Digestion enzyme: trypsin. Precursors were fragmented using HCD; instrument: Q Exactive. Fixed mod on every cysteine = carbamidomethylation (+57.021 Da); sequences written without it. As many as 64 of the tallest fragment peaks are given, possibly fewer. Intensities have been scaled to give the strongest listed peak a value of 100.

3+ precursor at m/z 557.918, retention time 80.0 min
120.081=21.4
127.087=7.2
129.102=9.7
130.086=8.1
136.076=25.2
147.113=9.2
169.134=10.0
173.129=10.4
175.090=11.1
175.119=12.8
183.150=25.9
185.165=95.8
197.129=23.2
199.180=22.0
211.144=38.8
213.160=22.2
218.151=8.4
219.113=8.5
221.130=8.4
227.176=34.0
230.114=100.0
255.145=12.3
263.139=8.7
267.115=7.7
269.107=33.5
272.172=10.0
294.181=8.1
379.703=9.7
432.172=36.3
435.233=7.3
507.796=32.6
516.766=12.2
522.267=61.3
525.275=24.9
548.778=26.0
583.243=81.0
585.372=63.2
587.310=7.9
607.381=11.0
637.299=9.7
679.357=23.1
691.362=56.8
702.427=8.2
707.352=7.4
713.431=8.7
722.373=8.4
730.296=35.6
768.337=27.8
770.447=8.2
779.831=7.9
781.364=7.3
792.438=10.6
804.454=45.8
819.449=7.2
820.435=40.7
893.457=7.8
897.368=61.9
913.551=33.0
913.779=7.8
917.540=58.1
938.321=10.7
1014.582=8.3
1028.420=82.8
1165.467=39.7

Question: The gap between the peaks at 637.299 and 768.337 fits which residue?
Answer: The residue matching the gap of 131.038 is methionine (M), residue mass 131.040.

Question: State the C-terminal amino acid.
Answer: R, that is, arginine.

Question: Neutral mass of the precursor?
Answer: 1670.732 Da, found by subtracting 1.00728 from the m/z and multiplying the difference by 3.

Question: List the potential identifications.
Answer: IVYMHMEMDSYPR (confidence 0.99)

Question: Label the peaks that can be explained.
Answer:
m/z 175.119: y1
m/z 272.172: y2
m/z 435.233: y3
m/z 522.267: y4
m/z 637.299: y5
m/z 768.337: y6
m/z 1028.420: y8
m/z 1165.467: y9
m/z 583.243: y9++
m/z 730.296: y11++
m/z 779.831: y12++
m/z 213.160: b2
m/z 255.145: y2-NH3
m/z 185.165: a2
m/z 432.172: internal-YMH
m/z 136.076: immonium Y

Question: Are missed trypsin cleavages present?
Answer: None.